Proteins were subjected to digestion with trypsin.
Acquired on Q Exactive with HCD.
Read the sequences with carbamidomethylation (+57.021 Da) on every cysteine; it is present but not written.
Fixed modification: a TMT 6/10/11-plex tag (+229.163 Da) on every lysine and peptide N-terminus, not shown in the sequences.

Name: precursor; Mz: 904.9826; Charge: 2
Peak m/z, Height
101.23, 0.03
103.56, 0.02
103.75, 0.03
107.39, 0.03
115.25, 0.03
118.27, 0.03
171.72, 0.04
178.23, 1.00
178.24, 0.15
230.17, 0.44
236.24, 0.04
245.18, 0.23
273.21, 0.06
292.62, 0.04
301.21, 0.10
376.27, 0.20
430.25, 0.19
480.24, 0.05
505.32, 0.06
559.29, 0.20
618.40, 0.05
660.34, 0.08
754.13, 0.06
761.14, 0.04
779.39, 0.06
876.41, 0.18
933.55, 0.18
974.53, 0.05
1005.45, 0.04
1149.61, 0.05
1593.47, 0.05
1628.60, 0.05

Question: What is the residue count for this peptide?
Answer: Its length is 12 residues.

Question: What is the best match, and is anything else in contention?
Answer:
* AEETTN[Deamidated]ESVLEK: high

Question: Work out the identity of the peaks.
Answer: {"y1 +K": 376.27, "y2 +E": 505.32, "y3 +L": 618.40, "y6 +ESV": 933.55, "y8 +TN[Deamidated]": 1149.61, "b1 +A": 301.21, "b2 +E": 430.25, "b3 +E": 559.29, "b4 +T": 660.34, "b6 +TN[Deamidated]": 876.41, "b7 +E": 1005.45, "a1": 273.21, "intact tag": 230.17}

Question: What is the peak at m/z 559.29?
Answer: The identity of the m/z 559.29 peak is b3: the first 3 residues (AEE), charge 1+.

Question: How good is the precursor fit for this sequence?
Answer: Since the calculated m/z is 904.9801, the error works out to +2.7 ppm.

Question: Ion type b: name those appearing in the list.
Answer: b1, b2, b3, b4, b6 and b7.